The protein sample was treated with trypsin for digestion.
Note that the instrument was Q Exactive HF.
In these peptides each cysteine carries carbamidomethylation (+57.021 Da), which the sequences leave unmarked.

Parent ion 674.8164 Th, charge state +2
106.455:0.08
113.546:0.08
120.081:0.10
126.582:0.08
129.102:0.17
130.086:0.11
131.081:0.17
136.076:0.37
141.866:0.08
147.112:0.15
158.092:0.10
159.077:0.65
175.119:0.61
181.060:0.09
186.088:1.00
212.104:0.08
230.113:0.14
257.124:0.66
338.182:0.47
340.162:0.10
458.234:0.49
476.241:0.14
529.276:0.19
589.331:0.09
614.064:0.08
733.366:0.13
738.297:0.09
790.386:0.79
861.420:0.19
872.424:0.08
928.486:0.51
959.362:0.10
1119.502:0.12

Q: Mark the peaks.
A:
y1 +R	175.119
y4 +PAD	458.234
y5 +A	529.276
y7 +GF	733.366
y8 +G	790.386
y9 +A	861.420
y12 +SGN	1119.502
b2 +SA	159.077
b3 +A	230.113
y1-NH3	158.092
b3-H2O	212.104
a2	131.081
internal NA	186.088
imm(F)	120.081

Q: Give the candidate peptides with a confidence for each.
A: SAASGNAGGFAPADR
Chance of being right: 99%
Not ruled out: none in contention

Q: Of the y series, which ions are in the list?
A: y1, y4, y5, y7, y8, y9 and y12.

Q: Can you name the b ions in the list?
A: b2 and b3.

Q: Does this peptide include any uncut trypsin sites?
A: The peptide contains none.

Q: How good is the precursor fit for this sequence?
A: Computed m/z 674.8156, giving +1.1 ppm error.